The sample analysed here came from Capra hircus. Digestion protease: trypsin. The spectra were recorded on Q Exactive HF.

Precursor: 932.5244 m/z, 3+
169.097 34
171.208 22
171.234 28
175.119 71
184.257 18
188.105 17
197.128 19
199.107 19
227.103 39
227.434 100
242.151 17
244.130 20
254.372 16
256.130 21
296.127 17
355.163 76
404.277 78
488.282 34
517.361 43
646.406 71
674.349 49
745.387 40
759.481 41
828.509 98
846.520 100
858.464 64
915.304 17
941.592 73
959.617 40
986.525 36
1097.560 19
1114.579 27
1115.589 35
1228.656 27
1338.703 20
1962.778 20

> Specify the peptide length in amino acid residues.
23 amino acid residues.

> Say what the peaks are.
int(PA)	169.097
y1	175.119
y3(2+)	188.105
int(PE-28)	199.107
int(PE)	227.103
int(QI)	242.151
int(PAS)	256.130
int(PEQ)	355.163
b1	404.277
y4	488.282
b2	517.361
b3	646.406
y6	674.349
y7	745.387
b4	759.481
b5-18	828.509
b5	846.520
y8	858.464
b6-18	941.592
b6	959.617
y9	986.525
y10-17	1097.560
y10	1114.579
y10 iso1	1115.589
y12-17	1338.703

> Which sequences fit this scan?
[+304.2054]-VLELSIPASPEQIQQLAGEIAER 0.90

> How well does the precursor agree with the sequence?
The calculated m/z is 932.5201, so the error is +4.7 ppm.

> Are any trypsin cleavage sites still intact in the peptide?
No site was missed.